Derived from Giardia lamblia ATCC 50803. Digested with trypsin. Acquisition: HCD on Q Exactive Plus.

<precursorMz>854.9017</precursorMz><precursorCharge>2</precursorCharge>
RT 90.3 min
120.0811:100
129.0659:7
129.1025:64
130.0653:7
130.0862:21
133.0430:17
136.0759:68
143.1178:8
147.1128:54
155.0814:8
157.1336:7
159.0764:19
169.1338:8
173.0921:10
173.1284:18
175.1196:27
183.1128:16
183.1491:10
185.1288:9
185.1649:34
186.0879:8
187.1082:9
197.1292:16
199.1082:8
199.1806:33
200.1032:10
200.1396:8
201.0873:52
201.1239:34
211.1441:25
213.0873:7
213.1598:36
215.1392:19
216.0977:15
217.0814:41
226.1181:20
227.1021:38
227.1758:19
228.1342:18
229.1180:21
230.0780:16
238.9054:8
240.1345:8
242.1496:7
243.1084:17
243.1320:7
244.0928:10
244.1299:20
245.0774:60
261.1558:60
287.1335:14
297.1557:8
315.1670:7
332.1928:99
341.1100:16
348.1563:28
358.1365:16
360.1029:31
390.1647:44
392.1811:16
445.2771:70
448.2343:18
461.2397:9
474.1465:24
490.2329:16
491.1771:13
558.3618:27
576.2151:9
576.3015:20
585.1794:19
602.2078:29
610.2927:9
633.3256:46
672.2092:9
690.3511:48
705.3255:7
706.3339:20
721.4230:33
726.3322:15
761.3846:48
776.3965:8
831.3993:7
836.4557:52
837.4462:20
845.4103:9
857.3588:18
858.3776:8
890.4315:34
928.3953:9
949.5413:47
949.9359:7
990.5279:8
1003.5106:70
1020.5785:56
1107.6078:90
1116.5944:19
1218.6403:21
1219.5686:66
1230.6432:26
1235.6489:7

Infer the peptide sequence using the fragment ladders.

At charge 2+, a precursor m/z of 854.9017 gives a neutral mass of 1707.789 Da.

The y-ion series, read from the C-terminus, with a start of 19.018 (water plus a proton):
y1 147.1128: +128.0950 = K
y2 261.1558: +114.0430 = N
y3 332.1928: +71.0370 = A
y4 445.2771: +113.0843 = L/I
y5 558.3618: +113.0847 = L/I
y6 721.4230: +163.0612 = Y
y7 836.4557: +115.0327 = D
y8 949.5413: +113.0856 = L/I
y9 1020.5785: +71.0372 = A
y10 1107.6078: +87.0293 = S
y11 1235.6489: +128.0411 = Q
Last y ion to whole peptide (MH+): 473.15 = an unresolved gap

Reading from the N-terminal end, the b series starts at a proton (1.007):
b2 245.0774: +244.0701 = a gap consistent with D + E, or M(+15.99) + P
b3 360.1029: +115.0255 = D
b4 474.1465: +114.0436 = N
b5 602.2078: +128.0613 = Q

These singly charged ions give only part of the sequence: {244.0701}DNQSALDYLLANK. L stands for leucine or isoleucine, which have the same mass.

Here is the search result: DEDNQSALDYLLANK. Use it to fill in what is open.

244.0701 Da is DE, whose residues add up to 244.070.
The whole peptide comes to 1707.795 Da, against 1707.789 measured.

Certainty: secure, 99%
Explained peaks: 332.1928 is y3, 1107.6078 is y10, 445.2771 is y4, 136.0759 is imm Y, 129.1025 is y1-H2O, 245.0774 is b2, 261.1558 is y2, 1020.5785 is y9, 147.1128 is y1, 836.4557 is y7, 949.5413 is y8, 217.0814 is a2, 721.4230 is y6, 360.1029 is b3, 602.2078 is b5, 558.3618 is y5, 474.1465 is b4, 1218.6403 is y11-NH3, 130.0862 is y1-NH3, 244.1299 is y2-NH3, 585.1794 is b5-NH3, 358.1365 is int DNQ, 392.1811 is int LDY, 287.1335 is int QSA, 672.2092 is b6-NH3, 315.1670 is y3-NH3, 1235.6489 is y11